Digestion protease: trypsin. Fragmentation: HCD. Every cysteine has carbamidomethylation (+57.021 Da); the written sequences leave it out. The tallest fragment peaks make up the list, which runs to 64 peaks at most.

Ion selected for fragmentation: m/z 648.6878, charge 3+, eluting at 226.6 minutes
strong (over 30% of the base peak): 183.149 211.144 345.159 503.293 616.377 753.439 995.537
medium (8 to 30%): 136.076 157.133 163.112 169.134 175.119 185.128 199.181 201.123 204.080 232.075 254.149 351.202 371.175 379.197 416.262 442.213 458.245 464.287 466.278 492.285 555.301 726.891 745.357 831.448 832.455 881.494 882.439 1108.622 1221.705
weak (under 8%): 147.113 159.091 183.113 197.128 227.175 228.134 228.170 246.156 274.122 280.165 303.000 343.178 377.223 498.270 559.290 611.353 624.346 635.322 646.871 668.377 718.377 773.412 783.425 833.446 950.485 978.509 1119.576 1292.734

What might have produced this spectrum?
#1 [Gln->pyro-Glu]-QGIPLCALINQHLSGLAR, very strong, 99%

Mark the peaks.
157.13 int AL-CO | 175.12 y1 | 183.11 int LS-H2O | 183.15 int IP-CO | 185.13 int AL | 199.18 int LI-CO | 201.12 int LS | 204.08 int CA-CO | 211.14 int IP | 227.18 int LI | 228.13 int IN | 232.08 int CA | 246.16 y2 | 254.15 a3 | 274.12 int LC | 345.16 int LCA | 351.20 a4 | 371.18 int PLC | 377.22 y7++ | 379.20 b4 | 416.26 y4 | 442.21 int PLCA | 458.25 int LCAL | 464.29 a5 | 492.29 b5 | 498.27 y9++ | 503.29 y5 | 611.35 y11++ | 616.38 y6 | 646.87 y12++ | 668.38 int PLCALI | 718.38 y13-NH3++ | 726.89 y13++ | 753.44 y7 | 783.43 y14++ | 881.49 y8 | 978.51 y9-NH3 | 995.54 y9 | 1108.62 y10 | 1221.71 y11 | 1292.73 y12